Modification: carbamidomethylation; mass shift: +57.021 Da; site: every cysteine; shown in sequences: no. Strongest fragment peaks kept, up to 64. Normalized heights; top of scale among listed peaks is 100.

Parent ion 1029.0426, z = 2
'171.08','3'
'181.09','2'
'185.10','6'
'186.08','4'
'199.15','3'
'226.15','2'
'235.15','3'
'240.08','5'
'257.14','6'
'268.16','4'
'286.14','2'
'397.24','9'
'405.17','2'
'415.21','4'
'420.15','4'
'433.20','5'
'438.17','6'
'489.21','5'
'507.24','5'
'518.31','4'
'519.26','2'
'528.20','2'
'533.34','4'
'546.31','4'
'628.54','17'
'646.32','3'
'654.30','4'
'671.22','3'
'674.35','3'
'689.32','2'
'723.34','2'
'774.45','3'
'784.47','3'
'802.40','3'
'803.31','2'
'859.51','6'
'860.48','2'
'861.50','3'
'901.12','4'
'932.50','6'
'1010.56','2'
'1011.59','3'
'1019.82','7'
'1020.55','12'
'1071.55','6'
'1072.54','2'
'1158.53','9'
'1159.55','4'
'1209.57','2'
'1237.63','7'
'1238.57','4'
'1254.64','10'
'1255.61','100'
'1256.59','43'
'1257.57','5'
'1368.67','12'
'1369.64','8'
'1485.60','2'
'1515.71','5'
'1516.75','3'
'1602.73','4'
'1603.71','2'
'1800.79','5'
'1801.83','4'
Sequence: QGAPTSFLPPEASQLK[Label:13C(6)15N(2)]PDR[Label:13C(6)15N(4)]
P(correct): 99%
Calculated mass: 2056.0708 Da | Explained intensity: 65% | Bond coverage: 12 of 18 | Protein match: Heterogeneous nuclear ribonucleoprotein U-like protein 1 (HNRNPUL1, Q9BUJ2) | Location: 147-165 | Residues whose order the peaks leave open: Q1-A3, P4-T5, P10-E11, S13-Q14, P17-D18
Marked peaks: y11 at 1255.61 | y11 13C at 1256.59 | y11++ at 628.54 | y12 at 1368.67 | y3 at 397.24 | y10 at 1158.53 | y12 13C at 1369.64 | y11-H2O at 1237.63 | y1 at 185.10 | b3 at 257.14 | y8 at 932.50 | b5-NH3 at 438.17 | y13 at 1515.71 | b3-NH3 at 240.08 | y4 at 533.34 | y10 13C at 1159.55 | y16++ at 901.12 | y14 at 1602.73 | b8 at 802.40 | y13 13C at 1516.75 | b8-H2O at 784.47 | b7-H2O at 671.22 | y7 at 861.50 | y5 at 646.32 | y14 13C at 1603.71 | b7 at 689.32

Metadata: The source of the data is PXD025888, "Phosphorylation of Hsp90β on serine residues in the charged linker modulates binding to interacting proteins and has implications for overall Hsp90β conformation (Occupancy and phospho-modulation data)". Organism: Homo sapiens. Spectra were acquired on Orbitrap Fusion. MS2 resolution: low (0.5 m/z tolerance).